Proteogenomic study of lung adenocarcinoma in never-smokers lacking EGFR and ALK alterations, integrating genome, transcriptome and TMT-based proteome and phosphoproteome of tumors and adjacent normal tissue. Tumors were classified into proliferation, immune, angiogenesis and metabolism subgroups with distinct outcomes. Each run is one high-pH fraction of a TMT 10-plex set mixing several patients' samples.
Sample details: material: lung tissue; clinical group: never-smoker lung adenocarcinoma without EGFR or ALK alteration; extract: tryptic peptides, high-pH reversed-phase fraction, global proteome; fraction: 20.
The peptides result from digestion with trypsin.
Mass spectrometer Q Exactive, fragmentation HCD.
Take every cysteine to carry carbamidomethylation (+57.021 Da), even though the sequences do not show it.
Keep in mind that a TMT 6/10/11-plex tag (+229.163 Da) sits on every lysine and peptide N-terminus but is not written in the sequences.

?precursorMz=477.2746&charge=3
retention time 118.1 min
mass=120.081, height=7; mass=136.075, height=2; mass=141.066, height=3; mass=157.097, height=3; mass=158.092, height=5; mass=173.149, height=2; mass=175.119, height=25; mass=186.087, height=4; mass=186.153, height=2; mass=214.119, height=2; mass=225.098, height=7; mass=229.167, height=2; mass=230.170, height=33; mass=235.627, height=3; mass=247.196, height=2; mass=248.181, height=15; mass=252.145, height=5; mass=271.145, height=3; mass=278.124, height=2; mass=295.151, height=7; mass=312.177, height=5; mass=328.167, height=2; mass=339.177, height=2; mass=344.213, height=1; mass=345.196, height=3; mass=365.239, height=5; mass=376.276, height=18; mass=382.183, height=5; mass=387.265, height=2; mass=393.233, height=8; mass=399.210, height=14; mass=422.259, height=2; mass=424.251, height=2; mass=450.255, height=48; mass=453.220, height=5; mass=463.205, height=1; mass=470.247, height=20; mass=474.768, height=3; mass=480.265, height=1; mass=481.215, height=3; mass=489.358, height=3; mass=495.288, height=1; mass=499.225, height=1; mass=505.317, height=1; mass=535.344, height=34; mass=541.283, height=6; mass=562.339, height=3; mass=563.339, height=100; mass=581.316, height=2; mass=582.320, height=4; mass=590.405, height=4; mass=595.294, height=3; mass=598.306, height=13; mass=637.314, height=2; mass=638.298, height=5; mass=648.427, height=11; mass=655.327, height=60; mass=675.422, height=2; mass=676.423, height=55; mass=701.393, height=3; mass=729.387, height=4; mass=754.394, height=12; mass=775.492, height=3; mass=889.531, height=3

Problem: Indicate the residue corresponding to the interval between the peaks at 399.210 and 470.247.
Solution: The two peaks differ by 71.037; this matches alanine (A), residue mass 71.037.

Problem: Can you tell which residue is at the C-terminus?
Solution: R (arginine).

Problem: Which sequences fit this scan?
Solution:
* YGLLVGGAASHR	confident

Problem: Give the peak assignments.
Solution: 136.075 immonium Y | 157.097 internal VG | 158.092 y1-NH3 | 175.119 y1 | 186.087 internal GGA | 214.119 internal VGG | 225.098 internal SH | 230.170 whole tag | 235.627 y4 2+ | 271.145 y5 2+ | 295.151 y2-NH3 | 312.177 y2 | 328.167 y7 2+ | 365.239 a1 | 382.183 y3-NH3 | 393.233 b1 | 399.210 y3 | 422.259 a2 | 450.255 b2 | 453.220 y4-NH3 | 470.247 y4 | 535.344 a3 | 541.283 y5 | 563.339 b3 | 598.306 y6 | 637.314 y7-H2O | 638.298 y7-NH3 | 648.427 a4 | 655.327 y7 | 676.423 b4 | 754.394 y8 | 775.492 b5 | 889.531 b7

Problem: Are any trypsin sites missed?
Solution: Count: 0.

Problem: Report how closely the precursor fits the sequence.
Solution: With a calculated m/z of 477.2753, the error comes to -1.4 ppm.

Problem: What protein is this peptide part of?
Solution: Nicotinate-nucleotide pyrophosphorylase [carboxylating] (QPRT, Q15274), residues 150 to 161.

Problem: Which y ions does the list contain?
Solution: y1, y2, y3, y4, y5, y6, y7 and y8.